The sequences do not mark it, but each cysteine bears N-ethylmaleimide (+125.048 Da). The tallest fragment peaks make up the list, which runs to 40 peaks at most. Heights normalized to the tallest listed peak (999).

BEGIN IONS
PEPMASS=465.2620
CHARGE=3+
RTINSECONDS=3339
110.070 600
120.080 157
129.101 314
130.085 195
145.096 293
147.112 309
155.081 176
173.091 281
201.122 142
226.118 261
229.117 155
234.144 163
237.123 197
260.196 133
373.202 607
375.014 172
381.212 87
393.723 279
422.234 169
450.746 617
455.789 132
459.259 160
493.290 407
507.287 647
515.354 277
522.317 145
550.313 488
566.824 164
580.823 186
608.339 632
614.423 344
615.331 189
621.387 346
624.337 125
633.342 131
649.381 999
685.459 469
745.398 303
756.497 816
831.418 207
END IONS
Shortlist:
#1 RFFVVHGGLFSK [0.99]
Mods: none
Formula: C68H100N18O14
Calculated mass: 1392.7666 Da
Share of listed intensity explained: 62%
Backbone bonds with an ion: 8 of 11
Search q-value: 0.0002
Fragment assignments:
147.112	y1
234.144	y2
381.212	y3
608.339	y6
745.398	y7
373.202	y7^2+
550.313	b4
649.381	b5
393.723	b6^2+
422.234	b7^2+
450.746	b8^2+
507.287	b9^2+
580.823	b10^2+
624.337	b11^2+
129.101	y1-H2O
130.085	y1-NH3
615.331	b11-H2O^2+
522.317	a4
621.387	a5
459.259	precursor-H2O^3+
110.070	immonium H
120.080	immonium F
Probable second peptide in the scan: ATAAVAALLK [z=2] - b2 173.091, y2 260.196, y5 515.354, y6 614.423, y7 685.459, y8 756.497

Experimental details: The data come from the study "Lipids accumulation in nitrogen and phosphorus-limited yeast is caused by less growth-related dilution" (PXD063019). The study's record names Yarrowia lipolytica and Rhodotorula toruloides. The sample: strain: IFO0880; material: cells; method: label-free data-dependent acquisition, Orbitrap Fusion Lumos. The digesting enzyme was trypsin. Fragmentation used: HCD.